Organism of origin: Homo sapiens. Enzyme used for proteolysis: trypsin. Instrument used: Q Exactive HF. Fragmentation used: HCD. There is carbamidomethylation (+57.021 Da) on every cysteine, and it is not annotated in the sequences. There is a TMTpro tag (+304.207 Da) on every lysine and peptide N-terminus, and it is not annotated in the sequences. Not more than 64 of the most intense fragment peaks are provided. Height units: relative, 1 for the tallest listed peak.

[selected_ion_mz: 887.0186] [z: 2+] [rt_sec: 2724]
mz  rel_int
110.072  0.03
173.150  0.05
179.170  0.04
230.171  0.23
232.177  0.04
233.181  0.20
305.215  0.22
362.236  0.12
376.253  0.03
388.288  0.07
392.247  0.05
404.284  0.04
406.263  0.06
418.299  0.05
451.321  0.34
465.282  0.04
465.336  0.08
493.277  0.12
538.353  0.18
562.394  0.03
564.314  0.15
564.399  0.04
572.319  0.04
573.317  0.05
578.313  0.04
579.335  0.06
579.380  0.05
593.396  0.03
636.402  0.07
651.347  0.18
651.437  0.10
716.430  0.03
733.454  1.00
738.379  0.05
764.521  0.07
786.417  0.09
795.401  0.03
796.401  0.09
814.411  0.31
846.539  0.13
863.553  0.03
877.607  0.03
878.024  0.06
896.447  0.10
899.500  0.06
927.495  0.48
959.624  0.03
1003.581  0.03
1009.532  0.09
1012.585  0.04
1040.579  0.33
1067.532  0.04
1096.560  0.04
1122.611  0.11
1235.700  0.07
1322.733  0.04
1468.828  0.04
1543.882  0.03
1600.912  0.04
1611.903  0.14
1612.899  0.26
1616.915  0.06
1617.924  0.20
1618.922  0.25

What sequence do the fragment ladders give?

Since the precursor at m/z 887.0186 has charge 2+, its neutral mass is 1772.023 Da.

The y-ion series, read from the C-terminus, with a start of 19.018 (water plus a proton):
y1 451.321: +432.303 = K(+304.21)
y2 579.380: +128.059 = Q
y3 636.402: +57.022 = G
y4 733.454: +97.052 = P
y5 846.539: +113.085 = L/I
y6 959.624: +113.085 = L/I
Difference between MH+ and the last y ion: 813.41 = a stretch that the mass alone does not identify

Reading the b ions from the N-terminus, with a proton (1.007) as the start:
b1 362.236: +361.229 = G with the terminal +304.21
b2 493.277: +131.041 = M
b3 564.314: +71.037 = A
b4 651.347: +87.033 = S
b5 814.411: +163.064 = Y
b6 927.495: +113.084 = L/I
b7 1040.579: +113.084 = L/I

The assignment is GMASYLLPGQK, and calculation gives its mass as 1772.015 Da. The mass differences alone cannot distinguish L from I.

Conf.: very strong
Annotation: y4 733.454 | b6 927.495 | y1 451.321 | b7 1040.579 | b5 814.411 | tag ion 305.215 | b4 651.347 | b3 564.314 | y5 846.539 | b2 493.277 | b1 362.236 | b5-H2O 796.401 | a5 786.417 | y3 636.402 | a6 899.500 | y2 579.380 | a7 1012.585 | a2 465.282 | y4-NH3 716.430 | y6 959.624